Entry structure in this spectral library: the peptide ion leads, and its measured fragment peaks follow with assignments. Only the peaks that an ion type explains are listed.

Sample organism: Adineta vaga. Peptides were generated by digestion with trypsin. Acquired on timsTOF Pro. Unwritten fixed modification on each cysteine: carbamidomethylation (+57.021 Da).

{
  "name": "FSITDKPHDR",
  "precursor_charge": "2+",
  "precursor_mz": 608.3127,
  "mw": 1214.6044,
  "peak_list": {"330.1809": [6, "b3-H2O"],"427.2082": [4, "y3"],"434.7181": [12, "y7++"],"491.2612": [23, "y8++"],"507.2303": [6, "y4-NH3"],"524.2579": [100, "y4"],"534.7783": [29, "y9++"],"546.2595": [6, "b5-H2O"],"564.2724": [4, "b5"],"599.3077": [5, "parent-H2O++"],"652.3533": [41, "y5"],"692.3540": [5, "b6"],"851.3979": [5, "y7-NH3"],"868.4272": [100, "y7"],"981.5114": [24, "y8"],"1068.5491": [5, "y9"]}
}
Confidence in the match: 0.99